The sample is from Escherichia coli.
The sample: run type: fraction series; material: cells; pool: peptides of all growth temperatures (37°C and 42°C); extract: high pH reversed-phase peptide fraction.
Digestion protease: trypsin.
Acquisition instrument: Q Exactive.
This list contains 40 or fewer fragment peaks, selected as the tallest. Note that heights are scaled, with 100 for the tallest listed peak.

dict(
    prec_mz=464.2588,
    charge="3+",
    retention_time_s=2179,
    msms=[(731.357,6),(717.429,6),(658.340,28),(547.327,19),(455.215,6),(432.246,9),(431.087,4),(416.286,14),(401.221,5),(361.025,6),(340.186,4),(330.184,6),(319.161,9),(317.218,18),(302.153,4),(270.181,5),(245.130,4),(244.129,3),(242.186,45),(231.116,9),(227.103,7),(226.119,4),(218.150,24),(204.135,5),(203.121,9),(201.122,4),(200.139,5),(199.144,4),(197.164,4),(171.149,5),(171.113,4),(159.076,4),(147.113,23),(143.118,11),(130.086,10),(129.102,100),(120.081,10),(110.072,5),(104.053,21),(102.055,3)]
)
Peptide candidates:
* LDKDTTGLMVVAK | 99%
Elemental formula: C60H107N15O20S; Calculated mass: 1389.7538 Da; Intensity explained: 59%; Bond coverage: 7 of 12; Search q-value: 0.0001; Source protein: Ribosomal large subunit pseudouridine synthase D (rluD, Q8X9F0); Protein positions: 138-150; Measured neutral mass: 1389.755 Da; Residues whose order the peaks leave open: L1-T6
Ions assigned:
129.102,y1-H2O
218.150,y2
147.113,y1
104.053,M immonium
547.327,y5
317.218,y3
416.286,y4
130.086,y1-NH3
717.429,y7
330.184,int(MVV)
731.357,b7
455.215,b4-NH3
270.181,int(VVA)
200.139,y2-H2O
401.221,int(GLMV)
302.153,int(GLM)
201.122,a2
340.186,b3-NH3